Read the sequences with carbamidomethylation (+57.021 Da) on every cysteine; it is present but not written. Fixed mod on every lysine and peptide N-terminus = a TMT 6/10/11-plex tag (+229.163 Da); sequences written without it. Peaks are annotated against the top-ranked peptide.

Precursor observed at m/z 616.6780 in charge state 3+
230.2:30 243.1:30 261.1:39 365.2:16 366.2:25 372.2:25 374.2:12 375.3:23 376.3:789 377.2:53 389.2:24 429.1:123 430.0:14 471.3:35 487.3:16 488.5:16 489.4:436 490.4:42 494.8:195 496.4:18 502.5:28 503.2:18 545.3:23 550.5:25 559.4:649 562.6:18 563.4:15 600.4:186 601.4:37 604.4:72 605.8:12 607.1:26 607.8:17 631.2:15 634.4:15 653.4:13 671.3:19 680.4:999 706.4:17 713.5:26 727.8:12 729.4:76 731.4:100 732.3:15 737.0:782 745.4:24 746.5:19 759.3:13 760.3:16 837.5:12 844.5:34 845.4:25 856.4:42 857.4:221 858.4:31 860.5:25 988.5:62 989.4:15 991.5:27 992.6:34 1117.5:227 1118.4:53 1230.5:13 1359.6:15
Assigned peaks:
376.3,y1 +K
489.4,y2 +L
731.4,y4 +IE
366.2,y4^2
860.5,y5 +E
991.5,y6 +M
487.3,b2 +QE
729.4,b4 +LE
857.4,b5 +Q
429.1,b5^2
988.5,b6 +M
494.8,b6^2
1117.5,b7 +E
559.4,b7^2
1359.6,b9 +IE
680.4,b9^2
737.0,b10^2 +L
471.3,y2-H2O
713.5,y4-H2O
600.4,b3 or y3-H2O
377.2,y1 M+1
490.4,y2 M+1
732.3,y4 M+1
858.4,b5 M+1
989.4,b6 M+1
1118.4,b7 M+1
Matches:
1. QELEQMEIELK [99%]
Share of listed intensity explained: 86% | Protein match: Girdin (CCDC88A, Q3V6T2) | Location: 279-289 | Organism: Homo sapiens | Observed mass: 1847.012 Da

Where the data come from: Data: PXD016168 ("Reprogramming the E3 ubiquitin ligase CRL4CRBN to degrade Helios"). The biological material was derived from Homo sapiens. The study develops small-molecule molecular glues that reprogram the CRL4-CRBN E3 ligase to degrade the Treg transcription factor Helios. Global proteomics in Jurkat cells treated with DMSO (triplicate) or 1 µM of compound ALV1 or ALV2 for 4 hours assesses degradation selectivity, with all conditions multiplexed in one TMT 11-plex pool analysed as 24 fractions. Recorded for this sample: run type: fraction series; strain: Jurkat; material: cells; health: T-cell acute lymphoblastic leukemia cell line; time: 4 hours; tmt channels: vehicle (DMSO) x3, ALV1 1 µM, ALV2 1 µM; fraction: 3. Enzymatic digestion was performed using trypsin. Precursors were fragmented using CID; instrument: Orbitrap Fusion Lumos. Fragment masses are of low resolution, good to about 0.5 m/z.